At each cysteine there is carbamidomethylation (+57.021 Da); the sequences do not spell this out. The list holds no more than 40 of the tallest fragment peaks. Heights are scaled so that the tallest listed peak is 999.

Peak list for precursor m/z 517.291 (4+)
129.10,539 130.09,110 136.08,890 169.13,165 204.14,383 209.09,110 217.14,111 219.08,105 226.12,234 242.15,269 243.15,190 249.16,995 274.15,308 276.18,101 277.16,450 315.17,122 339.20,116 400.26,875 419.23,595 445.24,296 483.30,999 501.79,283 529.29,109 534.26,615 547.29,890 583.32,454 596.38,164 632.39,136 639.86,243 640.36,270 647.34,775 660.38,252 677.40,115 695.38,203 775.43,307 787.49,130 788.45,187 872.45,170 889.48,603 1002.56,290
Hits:
1. KSLAM[Oxidation]LQLYINKLDSQGK	confident, 99%
Theoretical neutral mass: 2065.1242 Da; Precursor neutral mass: 2065.135 Da
Peak annotations:
m/z 483.30: b5-64
m/z 249.16: int. LY-28
m/z 136.08: imm(Y)
m/z 547.29: b5
m/z 400.26: b4
m/z 647.34: y6
m/z 534.26: y5
m/z 889.48: y8
m/z 419.23: y4
m/z 129.10: y1-18
m/z 583.32: y10^2
m/z 277.16: int. LY
m/z 204.14: y2
m/z 274.15: b5^2
m/z 775.43: y7
m/z 445.24: y8^2
m/z 1002.56: y9
m/z 501.79: y9^2
m/z 640.36: y11^2 isotope
m/z 242.15: int. LQ
m/z 660.38: b6
m/z 639.86: y11^2
m/z 695.38: y12-17^2
m/z 243.15: int. NK
m/z 872.45: y8-17
m/z 596.38: b6-64
m/z 632.39: a6
m/z 315.17: y3-17
m/z 130.09: y1-17
m/z 529.29: b5-18
m/z 219.08: int. AM[Oxidation]

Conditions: Sampled organism(s): Homo sapiens. Protein digestion was performed with trypsin. MS2 fragmentation method: HCD.